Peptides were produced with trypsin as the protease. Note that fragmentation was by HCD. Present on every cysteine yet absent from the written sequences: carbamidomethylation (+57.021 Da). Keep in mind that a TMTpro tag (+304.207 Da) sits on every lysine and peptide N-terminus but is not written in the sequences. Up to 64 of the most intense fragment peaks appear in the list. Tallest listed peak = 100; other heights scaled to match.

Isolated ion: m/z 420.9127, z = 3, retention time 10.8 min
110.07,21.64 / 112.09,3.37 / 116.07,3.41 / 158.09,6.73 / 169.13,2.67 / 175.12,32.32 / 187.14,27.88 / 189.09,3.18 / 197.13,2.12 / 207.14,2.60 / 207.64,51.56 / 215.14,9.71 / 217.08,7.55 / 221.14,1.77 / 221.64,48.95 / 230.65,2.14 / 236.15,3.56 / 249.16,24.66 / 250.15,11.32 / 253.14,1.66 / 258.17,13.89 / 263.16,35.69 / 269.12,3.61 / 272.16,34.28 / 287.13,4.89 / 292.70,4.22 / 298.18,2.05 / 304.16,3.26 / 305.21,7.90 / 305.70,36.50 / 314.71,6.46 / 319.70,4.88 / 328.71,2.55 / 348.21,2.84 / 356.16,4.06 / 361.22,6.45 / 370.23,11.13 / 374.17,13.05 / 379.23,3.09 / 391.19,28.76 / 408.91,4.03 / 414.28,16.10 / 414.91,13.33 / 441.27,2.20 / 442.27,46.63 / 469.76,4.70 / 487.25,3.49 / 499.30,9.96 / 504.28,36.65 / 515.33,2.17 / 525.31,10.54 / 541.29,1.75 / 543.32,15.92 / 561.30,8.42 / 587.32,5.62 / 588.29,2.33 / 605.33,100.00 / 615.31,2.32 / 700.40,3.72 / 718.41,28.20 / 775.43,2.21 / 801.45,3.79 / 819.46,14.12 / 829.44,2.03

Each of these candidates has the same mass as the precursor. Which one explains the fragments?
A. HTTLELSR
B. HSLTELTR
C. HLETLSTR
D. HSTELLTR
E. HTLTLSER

Choose E, HTLTLSER.

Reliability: 0.99
Peak identities:
  605.33 y5
  221.64 b1 2+
  442.27 b1
  504.28 y4
  263.16 b2-H2O 2+
  272.16 b2 2+
  175.12 y1
  391.19 y3
  718.41 y6
  187.14 int. TL-CO
  110.07 imm H
  414.28 a1
  543.32 b2
  819.46 y7
  414.91 precursor-H2O 3+
  374.17 y3-NH3
  370.23 b4-H2O 2+
  525.31 b2-H2O
  215.14 int. TL
  305.21 whole tag
  217.08 int. SE
  158.09 y1-NH3
  587.32 y5-H2O
  287.13 y2-NH3
  319.70 b3-H2O 2+
  801.45 y7-H2O
  700.40 y6-H2O
  487.25 y4-NH3
  112.09 imm R-NH3
  304.16 y2
  189.09 int. SE-CO
  379.23 b4 2+
  328.71 b3 2+
  588.29 y5-NH3
  515.33 a2
  197.13 int. TL-H2O